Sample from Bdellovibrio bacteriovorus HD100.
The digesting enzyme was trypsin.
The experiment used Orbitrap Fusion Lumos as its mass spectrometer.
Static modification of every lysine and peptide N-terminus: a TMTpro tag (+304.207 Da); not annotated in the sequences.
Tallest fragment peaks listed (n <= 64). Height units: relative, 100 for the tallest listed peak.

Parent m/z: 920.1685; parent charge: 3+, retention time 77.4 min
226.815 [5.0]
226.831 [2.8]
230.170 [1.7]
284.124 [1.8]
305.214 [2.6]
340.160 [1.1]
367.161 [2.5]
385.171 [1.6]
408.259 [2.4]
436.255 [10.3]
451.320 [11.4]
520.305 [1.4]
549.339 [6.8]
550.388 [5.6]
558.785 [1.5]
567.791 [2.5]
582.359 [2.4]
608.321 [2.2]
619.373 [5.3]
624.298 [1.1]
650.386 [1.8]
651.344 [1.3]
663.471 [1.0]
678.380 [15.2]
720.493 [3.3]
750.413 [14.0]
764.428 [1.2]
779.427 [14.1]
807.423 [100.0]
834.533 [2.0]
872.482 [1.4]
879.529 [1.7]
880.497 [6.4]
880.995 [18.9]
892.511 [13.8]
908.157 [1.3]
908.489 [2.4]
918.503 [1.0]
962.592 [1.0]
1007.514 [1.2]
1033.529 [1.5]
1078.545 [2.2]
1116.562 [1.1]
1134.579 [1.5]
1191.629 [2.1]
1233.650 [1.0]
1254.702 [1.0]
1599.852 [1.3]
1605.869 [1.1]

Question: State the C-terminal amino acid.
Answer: K = lysine.

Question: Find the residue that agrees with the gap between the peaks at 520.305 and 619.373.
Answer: The step is 99.068; valine (V) has residue mass 99.068 and matches it.

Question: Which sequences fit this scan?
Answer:
1. SQVMPADTVGTLYEQNGLVK (confident, 99%)

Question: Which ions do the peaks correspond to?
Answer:
* 750.41 = b4
* 451.32 = y1
* 550.39 = y2
* 619.37 = b3
* 720.49 = y4
* 305.21 = intact tag
* 834.53 = y5
* 1134.58 = b8
* 1033.53 = b7
* 520.31 = b2
* 1116.56 = b8-H2O
* 918.50 = b6
* 962.59 = y6
* 1254.70 = y8
* 663.47 = y3
* 1233.65 = b9